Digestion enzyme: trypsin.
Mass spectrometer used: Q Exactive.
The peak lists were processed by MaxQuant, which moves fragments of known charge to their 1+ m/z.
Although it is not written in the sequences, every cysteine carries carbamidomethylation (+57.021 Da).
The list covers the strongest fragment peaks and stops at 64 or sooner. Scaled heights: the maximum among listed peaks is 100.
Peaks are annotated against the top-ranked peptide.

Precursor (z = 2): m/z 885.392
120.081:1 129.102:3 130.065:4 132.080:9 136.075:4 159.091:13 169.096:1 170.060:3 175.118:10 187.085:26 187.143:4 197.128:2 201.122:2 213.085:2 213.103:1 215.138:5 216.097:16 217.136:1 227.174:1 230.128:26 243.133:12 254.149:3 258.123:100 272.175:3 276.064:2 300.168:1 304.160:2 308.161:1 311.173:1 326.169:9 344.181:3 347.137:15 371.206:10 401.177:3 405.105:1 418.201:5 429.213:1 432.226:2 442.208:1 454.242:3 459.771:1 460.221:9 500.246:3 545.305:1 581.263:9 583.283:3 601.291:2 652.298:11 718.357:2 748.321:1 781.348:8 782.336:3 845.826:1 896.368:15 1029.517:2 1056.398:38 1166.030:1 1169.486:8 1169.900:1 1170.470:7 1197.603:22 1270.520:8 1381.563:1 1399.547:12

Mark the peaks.
ion	m/z
y1 +R	175.118
y2 +E	304.160
y3 +N	418.201
y4 +Y	581.263
y5 +A	652.298
y6 +E	781.348
y7 +D	896.368
y8 +C	1056.398
y9 +L	1169.486
y10 +T	1270.520
y11 +E	1399.547
b2 +AW	258.123
b3 +I	371.206
b4 +E	500.246
b5 +T	601.291
y3-NH3	401.177
y11-H2O	1381.563
y12-NH3++	748.321
b5-H2O	583.283
a2	230.128
int TL-CO	187.143
int TL-H2O	197.128
int TL	215.138
int IE	243.133
int WI-CO	272.175
int CD	276.064
int WI	300.168
int IET-H2O	326.169
int IET	344.181
int CDE	405.105
int WIE	429.213
imm(Y)	136.075
imm(W)	159.091

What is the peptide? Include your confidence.
AWIETLCDEAYNER
Est. probability: 0.99